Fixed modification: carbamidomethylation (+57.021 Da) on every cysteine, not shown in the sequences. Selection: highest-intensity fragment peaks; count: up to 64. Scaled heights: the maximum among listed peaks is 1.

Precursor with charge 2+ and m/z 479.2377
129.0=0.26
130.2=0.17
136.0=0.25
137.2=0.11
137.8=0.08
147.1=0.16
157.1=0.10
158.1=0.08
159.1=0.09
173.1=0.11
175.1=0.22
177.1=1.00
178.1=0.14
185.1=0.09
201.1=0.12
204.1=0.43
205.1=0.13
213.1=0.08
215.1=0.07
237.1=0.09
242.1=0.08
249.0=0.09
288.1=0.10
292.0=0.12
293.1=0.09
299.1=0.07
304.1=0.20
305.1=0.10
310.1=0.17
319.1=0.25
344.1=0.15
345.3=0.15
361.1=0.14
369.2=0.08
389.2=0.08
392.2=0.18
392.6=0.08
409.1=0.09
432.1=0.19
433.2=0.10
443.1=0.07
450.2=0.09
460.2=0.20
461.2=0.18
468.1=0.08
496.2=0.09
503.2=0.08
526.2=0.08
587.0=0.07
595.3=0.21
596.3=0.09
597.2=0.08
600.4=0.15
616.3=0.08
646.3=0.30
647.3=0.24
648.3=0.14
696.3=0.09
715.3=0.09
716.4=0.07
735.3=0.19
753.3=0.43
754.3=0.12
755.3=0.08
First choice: GFGTYLDGK
Posterior probability: 99%
Also possible: none
PTMs: none | Elemental formula: C44H64N10O14 | Calculated mass: 956.4603 Da | Precursor mass error: +0.5 ppm | Share of listed intensity explained: 37% | Backbone bonds with an ion: 7 of 8 | Neutral mass: 956.461 Da | Order taken from the database: G1-F2
What each peak is: 129.0 [y1-H2O], 136.0 [Imm-Y], 147.1 [y1], 177.1 [a2], 204.1 [y2], 205.1 [b2], 319.1 [y3], 432.1 [y4], 526.2 [b5], 595.3 [y5], 596.3 [y5 13C], 696.3 [y6], 753.3 [y7]

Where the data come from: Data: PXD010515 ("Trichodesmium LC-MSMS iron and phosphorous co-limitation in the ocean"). Species: Trichodesmium erythraeum IMS101. Experimental condition: strain: IMS101. Proteolysis: trypsin. Instrument used: Orbitrap Fusion. Fragment m/z values are accurate only to about 0.5.